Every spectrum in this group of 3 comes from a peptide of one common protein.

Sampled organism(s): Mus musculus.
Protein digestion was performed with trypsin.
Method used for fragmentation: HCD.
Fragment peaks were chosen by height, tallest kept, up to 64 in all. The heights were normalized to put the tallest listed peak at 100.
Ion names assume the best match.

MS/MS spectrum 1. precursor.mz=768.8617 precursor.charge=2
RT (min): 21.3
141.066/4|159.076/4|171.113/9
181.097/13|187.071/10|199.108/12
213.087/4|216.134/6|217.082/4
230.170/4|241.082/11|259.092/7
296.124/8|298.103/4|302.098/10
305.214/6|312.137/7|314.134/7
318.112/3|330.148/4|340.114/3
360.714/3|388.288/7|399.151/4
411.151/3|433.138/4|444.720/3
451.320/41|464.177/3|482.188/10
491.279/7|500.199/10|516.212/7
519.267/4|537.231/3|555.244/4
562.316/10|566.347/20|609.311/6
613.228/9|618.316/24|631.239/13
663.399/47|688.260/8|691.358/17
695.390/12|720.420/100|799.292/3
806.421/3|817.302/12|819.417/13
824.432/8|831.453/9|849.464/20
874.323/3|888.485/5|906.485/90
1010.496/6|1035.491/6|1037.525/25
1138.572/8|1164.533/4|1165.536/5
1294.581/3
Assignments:
ion	m/z
y1+ +K[TMTpro]	451.32
y2+ +D	566.35
y3+ +P	663.40
y4+ +G	720.42
y5+ +E	849.46
y6+ +G	906.49
y7+ +M	1037.53
y7++	519.27
y8+ +T	1138.57
y9++ +P	618.32
b2+ +AD	187.07
b3+ +D	302.10
b4+ +P	399.15
b5+ +T	500.20
b6+ +M	631.24
b7+ +G	688.26
b8+ +E	817.30
b9+ +G	874.32
y5-H2O+	831.45
y9-H2O++	609.31
b5-H2O+	482.19
b6-H2O+	613.23
b8-H2O+	799.29
a2+	159.08
internal-PT-CO	171.11
internal-PT-H2O	181.10
internal-PT	199.11
internal-DP	213.09
internal-DPT-H2O	296.12
internal-PTM-H2O	312.14
internal-DPT	314.13
internal-MGE	318.11
internal-PTM	330.15
internal-PTMGE	516.21
tag ion	305.21
Putative IDs:
1) ADDPTMGEGPDK[TMTpro], 0.99

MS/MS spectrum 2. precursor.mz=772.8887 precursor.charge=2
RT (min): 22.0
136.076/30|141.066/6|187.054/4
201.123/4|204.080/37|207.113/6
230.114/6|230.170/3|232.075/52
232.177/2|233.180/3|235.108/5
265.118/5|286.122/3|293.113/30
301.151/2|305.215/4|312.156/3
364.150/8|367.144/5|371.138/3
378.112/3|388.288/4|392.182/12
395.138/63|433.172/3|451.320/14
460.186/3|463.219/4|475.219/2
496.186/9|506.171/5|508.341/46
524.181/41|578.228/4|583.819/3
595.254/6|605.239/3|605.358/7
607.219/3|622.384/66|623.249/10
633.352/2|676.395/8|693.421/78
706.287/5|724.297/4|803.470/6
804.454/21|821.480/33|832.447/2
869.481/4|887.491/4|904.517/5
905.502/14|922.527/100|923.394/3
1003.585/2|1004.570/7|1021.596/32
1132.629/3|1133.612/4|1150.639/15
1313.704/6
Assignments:
ion	m/z
y1+ +K[TMTpro]	451.32
y2+ +G	508.34
y3+ +N	622.38
y4+ +A	693.42
y5+ +Q	821.48
y6+ +T	922.53
y7+ +V	1021.60
y8+ +E	1150.64
y9+ +Y	1313.70
b2+ +C[Carbamidomethyl]A	232.08
b3+ +Y	395.14
b4+ +E	524.18
b5+ +V	623.25
b6+ +T	724.30
b8+ +QA	923.39
y3-NH3+	605.36
y4-NH3+	676.40
y5-NH3+	804.45
y6-H2O+	904.52
y6-NH3+	905.50
y7-H2O+	1003.59
y7-NH3+	1004.57
y8-H2O+	1132.63
y8-NH3+	1133.61
b4-H2O+	506.17
b5-H2O+	605.24
b6-H2O+	706.29
a2+	204.08
a3+	367.14
a4+	496.19
a5+	595.25
internal-VT	201.12
internal-AY-CO	207.11
internal-TQ	230.11
internal-AY	235.11
internal-YE-CO	265.12
internal-YE	293.11
internal-TQA	301.15
internal-AYE	364.15
internal-YEV	392.18
internal-AYEV	463.22
imm(Y)	136.08
tag ion	305.22
Putative IDs:
1) C[Carbamidomethyl]AYEVTQANGK[TMTpro], 0.99

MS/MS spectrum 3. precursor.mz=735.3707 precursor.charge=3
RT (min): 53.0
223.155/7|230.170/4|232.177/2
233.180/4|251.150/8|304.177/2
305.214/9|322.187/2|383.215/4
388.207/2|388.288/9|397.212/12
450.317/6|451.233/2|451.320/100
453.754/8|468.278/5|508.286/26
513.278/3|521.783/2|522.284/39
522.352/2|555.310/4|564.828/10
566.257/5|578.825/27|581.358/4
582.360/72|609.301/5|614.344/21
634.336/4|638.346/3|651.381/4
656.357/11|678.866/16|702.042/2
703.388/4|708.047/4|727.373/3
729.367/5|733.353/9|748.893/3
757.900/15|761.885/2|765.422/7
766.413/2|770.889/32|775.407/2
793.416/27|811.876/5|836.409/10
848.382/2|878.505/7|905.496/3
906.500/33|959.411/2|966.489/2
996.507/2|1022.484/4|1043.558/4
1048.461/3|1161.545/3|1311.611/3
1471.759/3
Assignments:
ion	m/z
y1+ +K[TMTpro]	451.32
y2+ +M	582.36
y3+ +C[Trioxidation]	733.35
y4+ +D	848.38
y6+ +AE	1048.46
y7+ +L	1161.55
b1+ +[TMTpro]-Y	468.28
b2+ +S	555.31
b3+ +T	656.36
b4+ +H	793.42
b4++	397.21
b5+ +L	906.50
b5++	453.75
b6+ +H	1043.56
b6++	522.28
b7++ +L	578.83
b8++ +A	614.34
b9++ +E	678.87
b10+ +D	1471.76
b11++ +C[Trioxidation]	811.88
y5-H2O+	959.41
b3-H2O+	638.35
b4-H2O+	775.41
b4-H2O++	388.21
b6-H2O++	513.28
b10-H2O++	727.37
a4+	765.42
a5+	878.51
precursor-H2O+++	729.37
internal-HL-CO	223.16
internal-HL	251.15
internal-HLA	322.19
internal-HLAE	451.23
tag ion	305.21
Putative IDs:
1) [TMTpro]-YSTHLHLAEDC[Trioxidation]MK[TMTpro], 0.90

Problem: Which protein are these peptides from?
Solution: Syntaxin-binding protein 1 (Stxbp1, O08599).

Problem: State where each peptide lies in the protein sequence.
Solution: ADDPTMGEGPDK (214-225), YSTHLHLAEDCMK (344-356), CAYEVTQANGK (552-562).

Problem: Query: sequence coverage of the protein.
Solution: covered=36; length=594 residues; coverage=6%